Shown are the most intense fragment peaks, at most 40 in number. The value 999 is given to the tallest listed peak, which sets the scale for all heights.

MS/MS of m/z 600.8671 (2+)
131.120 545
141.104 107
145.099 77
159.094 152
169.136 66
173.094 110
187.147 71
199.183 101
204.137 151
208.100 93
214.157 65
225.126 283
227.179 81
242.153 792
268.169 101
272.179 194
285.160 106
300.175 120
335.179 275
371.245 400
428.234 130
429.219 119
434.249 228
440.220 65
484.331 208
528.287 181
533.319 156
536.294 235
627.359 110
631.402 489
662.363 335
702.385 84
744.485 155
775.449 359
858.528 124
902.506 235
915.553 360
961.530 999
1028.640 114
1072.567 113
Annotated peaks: y3 at 371.245, y4 at 484.331, y5 at 631.402, y6 at 744.485, y7 at 858.528, y8 at 915.553, y9 at 1028.640, b2 at 173.094, b3-18 at 268.169, b5-17 at 440.220, b10-18(2+) at 533.319, a2 at 145.099, internal-LGN at 285.160
Ranked matches:
1. ATLGNLFIPRV	very high
PTMs: none; Formula: C56H93N15O14; Monoisotopic mass: 1199.7026 Da; Explained intensity: 28%; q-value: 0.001; Measured neutral mass: 1199.720 Da; Cleavage: one end was not made by the enzyme

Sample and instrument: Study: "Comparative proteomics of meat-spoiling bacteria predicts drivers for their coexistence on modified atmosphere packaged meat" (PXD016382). Experimental condition: material: bacterial cells; medium: meat simulation medium; time: exponential growth phase. Enzymatic digestion was performed using trypsin. Measured on Q Exactive HF-X (HCD).